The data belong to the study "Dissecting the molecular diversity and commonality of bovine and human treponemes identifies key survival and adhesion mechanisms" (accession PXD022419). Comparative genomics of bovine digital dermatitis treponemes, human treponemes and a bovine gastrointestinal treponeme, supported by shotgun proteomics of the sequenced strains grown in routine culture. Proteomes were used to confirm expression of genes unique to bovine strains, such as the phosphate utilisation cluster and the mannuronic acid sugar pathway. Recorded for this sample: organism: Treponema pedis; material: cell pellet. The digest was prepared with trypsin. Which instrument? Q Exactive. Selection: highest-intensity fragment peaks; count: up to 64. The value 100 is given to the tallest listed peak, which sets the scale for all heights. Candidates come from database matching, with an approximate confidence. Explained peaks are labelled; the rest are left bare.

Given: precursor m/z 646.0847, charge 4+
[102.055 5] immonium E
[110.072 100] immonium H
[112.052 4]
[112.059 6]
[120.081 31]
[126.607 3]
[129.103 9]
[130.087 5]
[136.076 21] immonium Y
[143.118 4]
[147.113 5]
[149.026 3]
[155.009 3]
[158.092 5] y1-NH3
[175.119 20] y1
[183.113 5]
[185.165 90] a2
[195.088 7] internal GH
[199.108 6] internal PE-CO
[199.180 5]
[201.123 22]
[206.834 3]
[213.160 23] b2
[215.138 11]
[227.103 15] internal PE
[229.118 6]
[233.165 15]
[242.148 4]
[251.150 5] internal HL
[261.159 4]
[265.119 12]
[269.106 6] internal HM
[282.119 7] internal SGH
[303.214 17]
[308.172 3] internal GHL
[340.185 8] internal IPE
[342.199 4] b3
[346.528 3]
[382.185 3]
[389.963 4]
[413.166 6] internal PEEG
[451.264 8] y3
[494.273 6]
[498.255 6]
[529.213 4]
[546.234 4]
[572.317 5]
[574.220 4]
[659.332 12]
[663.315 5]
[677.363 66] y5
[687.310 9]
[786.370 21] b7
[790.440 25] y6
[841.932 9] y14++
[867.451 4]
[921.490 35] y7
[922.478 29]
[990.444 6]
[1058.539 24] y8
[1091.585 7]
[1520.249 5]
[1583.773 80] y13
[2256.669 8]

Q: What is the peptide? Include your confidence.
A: VIEYSGHLVPEEGIHMIPELYR
Estimated confidence: 0.99

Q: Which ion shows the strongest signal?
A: That peak, m/z 110.072, is immonium H: the immonium ion of histidine.

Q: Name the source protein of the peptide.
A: Electron transfer flavoprotein-quinoneoxidoreductase ydiS (TPE_1241, S6A3N8, Treponema pedis), residues 274 to 295.